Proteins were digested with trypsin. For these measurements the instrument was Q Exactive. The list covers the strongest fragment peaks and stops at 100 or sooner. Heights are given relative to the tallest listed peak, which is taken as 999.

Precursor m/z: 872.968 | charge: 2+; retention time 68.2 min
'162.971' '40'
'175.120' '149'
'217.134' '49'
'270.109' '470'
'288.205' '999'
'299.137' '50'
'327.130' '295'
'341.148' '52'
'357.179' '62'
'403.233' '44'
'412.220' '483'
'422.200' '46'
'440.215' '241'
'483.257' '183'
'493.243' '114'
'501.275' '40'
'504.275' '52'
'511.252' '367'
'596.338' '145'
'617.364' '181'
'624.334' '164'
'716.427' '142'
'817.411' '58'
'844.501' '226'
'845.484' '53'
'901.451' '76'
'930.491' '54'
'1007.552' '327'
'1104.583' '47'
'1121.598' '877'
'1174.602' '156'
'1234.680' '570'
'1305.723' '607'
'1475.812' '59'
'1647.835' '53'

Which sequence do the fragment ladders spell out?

Precursor record: m/z 872.968 | charge 2+ | neutral mass 1743.921 Da.

The y-ion series, read from the C-terminus, with a start of 19.018 (water plus a proton):
y1 175.120: +156.102 = R
y2 288.205: +113.085 = L/I
y3 403.233: +115.028 = D
y4 504.275: +101.042 = T
y5 617.364: +113.089 = L/I
y6 716.427: +99.063 = V
y7 844.501: +128.074 = Q
y8 1007.552: +163.051 = Y
y9 1121.598: +114.046 = N
y10 1234.680: +113.082 = L/I
y11 1305.723: +71.043 = A
y13 1475.812: +170.089 = a gap that may be A + V, or G + L/I (this step gives no order)
Taking the last y ion from MH+ leaves 269.12 = an unresolved gap

Here is the b series, read from the N-terminus and starting from a proton (1.007):
b 270.109: +269.102 = an unresolved gap
b 327.130: +57.021 = G
b 440.215: +113.085 = L/I
b 511.252: +71.037 = A
b 624.334: +113.082 = L/I
b 901.451: +277.117 = a gap that may be N + Y (this step gives no order)

So far the sequence reads [269.102]GLALNYQVLTDLR, with masses in place of the unread parts. L stands for leucine or isoleucine, which have the same mass.

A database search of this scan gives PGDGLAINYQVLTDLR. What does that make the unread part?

The gap of 269.102 is PGD, calculated 269.101.
Peptide mass: 1743.916 Da (calculated).

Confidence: high
Ion assignments:
- 175.120: y1
- 270.109: b3
- 288.205: y2
- 299.137: a4
- 327.130: b4
- 357.179: int. DGLA
- 403.233: y3
- 412.220: a5
- 422.200: b5-H2O
- 440.215: b5
- 483.257: a6
- 493.243: b6-H2O
- 504.275: y4
- 511.252: b6
- 596.338: a7
- 617.364: y5
- 624.334: b7
- 716.427: y6
- 844.501: y7
- 901.451: b9
- 1007.552: y8
- 1104.583: y9-NH3
- 1121.598: y9
- 1234.680: y10
- 1305.723: y11
- 1475.812: y13